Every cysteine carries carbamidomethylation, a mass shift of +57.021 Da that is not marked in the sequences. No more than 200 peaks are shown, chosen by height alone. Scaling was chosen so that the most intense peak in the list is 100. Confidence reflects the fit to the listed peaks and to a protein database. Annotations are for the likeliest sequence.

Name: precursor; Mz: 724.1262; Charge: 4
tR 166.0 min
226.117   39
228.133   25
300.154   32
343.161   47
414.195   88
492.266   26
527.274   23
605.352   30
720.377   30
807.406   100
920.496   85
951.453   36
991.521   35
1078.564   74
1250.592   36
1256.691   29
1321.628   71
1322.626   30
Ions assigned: 492.266 (y4), 605.352 (y5 +L), 720.377 (y6 +D), 807.406 (y7 +S), 920.496 (y8 +L), 991.521 (y9 +A), 1078.564 (y10 +S), 228.133 (b2 +(+43.01)-IA), 343.161 (b3 +D), 414.195 (b4 +A), 527.274 (b5 +L), 226.117 (int(PGA)), 300.154 (int(DAL))
Candidate sequences:
1. (+43.01)-IADALASAAGHLDDLPGALSALSDLHAHK: uncertain, 40%

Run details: Digestion: trypsin. Acquired on Q Exactive Plus.